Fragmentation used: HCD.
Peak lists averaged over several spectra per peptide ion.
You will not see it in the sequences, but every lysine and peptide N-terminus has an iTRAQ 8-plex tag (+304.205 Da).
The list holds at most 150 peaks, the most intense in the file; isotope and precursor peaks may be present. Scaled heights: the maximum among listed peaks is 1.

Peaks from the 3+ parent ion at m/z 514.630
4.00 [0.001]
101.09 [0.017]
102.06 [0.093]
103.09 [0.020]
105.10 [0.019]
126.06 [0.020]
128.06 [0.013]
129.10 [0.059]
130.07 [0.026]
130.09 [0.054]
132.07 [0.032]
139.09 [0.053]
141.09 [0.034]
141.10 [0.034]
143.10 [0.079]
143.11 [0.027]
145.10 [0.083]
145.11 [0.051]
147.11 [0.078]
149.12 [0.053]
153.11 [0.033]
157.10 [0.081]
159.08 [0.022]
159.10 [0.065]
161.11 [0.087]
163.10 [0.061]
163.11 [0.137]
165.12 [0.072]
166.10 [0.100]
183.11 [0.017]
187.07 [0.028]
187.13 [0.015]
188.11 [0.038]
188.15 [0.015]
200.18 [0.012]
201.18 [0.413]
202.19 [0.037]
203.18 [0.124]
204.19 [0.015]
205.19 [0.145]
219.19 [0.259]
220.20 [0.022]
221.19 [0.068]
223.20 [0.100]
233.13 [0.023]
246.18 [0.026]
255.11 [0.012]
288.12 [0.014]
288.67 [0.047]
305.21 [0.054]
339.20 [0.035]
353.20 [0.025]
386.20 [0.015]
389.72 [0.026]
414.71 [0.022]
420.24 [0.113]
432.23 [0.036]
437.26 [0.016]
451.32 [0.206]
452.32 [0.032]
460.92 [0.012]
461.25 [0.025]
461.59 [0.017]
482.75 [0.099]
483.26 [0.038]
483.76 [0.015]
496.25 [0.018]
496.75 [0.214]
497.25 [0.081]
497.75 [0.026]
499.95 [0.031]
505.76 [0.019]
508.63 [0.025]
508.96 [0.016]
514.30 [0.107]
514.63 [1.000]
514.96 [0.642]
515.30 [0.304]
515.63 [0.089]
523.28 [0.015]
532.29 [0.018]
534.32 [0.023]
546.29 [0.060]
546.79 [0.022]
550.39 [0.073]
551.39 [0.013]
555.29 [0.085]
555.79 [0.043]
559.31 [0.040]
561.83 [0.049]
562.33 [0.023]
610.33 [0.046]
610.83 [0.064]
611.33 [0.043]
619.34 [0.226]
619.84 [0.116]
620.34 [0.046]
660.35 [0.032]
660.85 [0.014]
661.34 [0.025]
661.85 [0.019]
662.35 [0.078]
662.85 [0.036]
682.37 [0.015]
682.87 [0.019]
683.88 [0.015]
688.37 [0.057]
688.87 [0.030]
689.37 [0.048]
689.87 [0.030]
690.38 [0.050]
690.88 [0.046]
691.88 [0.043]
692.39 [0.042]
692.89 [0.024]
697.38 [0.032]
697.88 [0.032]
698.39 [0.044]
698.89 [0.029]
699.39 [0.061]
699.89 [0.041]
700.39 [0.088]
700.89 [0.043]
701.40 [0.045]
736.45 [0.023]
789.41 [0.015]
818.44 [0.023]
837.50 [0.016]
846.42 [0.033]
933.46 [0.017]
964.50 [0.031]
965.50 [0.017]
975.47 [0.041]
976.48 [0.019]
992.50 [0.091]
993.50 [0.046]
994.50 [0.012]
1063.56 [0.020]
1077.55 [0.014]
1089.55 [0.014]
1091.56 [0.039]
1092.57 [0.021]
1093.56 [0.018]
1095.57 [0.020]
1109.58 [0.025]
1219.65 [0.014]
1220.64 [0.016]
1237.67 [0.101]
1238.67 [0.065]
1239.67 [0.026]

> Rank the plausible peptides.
{"DRETGEVK": 0.99}

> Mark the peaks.
m/z 451.32: y1
m/z 550.39: y2
m/z 736.45: y4
m/z 837.50: y5
m/z 561.83: y7^2
m/z 420.24: b1
m/z 288.67: b2^2
m/z 353.20: b3^2
m/z 432.23: b5^2
m/z 992.50: b6
m/z 496.75: b6^2
m/z 1091.56: b7
m/z 546.29: b7^2
m/z 559.31: b2-NH3
m/z 789.41: b4-NH3
m/z 846.42: b5-NH3
m/z 975.47: b6-NH3
m/z 964.50: a6
m/z 1063.56: a7
m/z 508.63: prec-H2O^3
m/z 514.63: prec^3
m/z 288.12: internal-ETG
m/z 102.06: Imm-E
m/z 305.21: whole tag
m/z 452.32: y1 M+1
m/z 497.25: b6^2 M+1
m/z 497.75: b6^2 M+2
m/z 508.96: prec-H2O^3 M+1
m/z 514.96: prec^3 M+1
m/z 515.30: prec^3 M+2
m/z 515.63: prec^3 M+3
m/z 546.79: b7^2 M+1
m/z 551.39: y2 M+1
m/z 562.33: y7^2 M+1
m/z 965.50: a6 M+1
m/z 976.48: b6-NH3 M+1
m/z 993.50: b6 M+1
m/z 994.50: b6 M+2
m/z 1092.57: b7 M+1
m/z 1093.56: b7 M+2

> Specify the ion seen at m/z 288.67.
m/z 288.67 is b2^2: the first 2 residues (DR), charge 2+.